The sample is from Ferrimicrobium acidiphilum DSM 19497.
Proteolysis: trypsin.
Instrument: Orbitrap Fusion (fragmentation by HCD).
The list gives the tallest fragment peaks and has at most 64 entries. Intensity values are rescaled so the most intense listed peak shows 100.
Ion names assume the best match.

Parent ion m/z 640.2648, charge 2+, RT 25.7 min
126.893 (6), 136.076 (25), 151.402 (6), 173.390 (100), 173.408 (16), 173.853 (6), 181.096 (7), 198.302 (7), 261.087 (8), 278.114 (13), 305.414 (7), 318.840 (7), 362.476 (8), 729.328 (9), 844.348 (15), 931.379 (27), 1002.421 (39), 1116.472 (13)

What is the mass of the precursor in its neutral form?
Evaluating 2 × (m/z − 1.00728) gives 1278.515 Da.

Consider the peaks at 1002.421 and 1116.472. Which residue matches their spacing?
Observed difference: 114.051. Matching residue: asparagine (N). Residue mass: 114.043.

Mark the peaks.
y8 (1002.421), y7 (931.379), imm Y (136.076), y6 (844.348), y9 (1116.472), b2 (278.114), y5 (729.328), b2-NH3 (261.087)

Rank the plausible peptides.
YNASDDQ[Deamidated]YFR
Conf.: 90%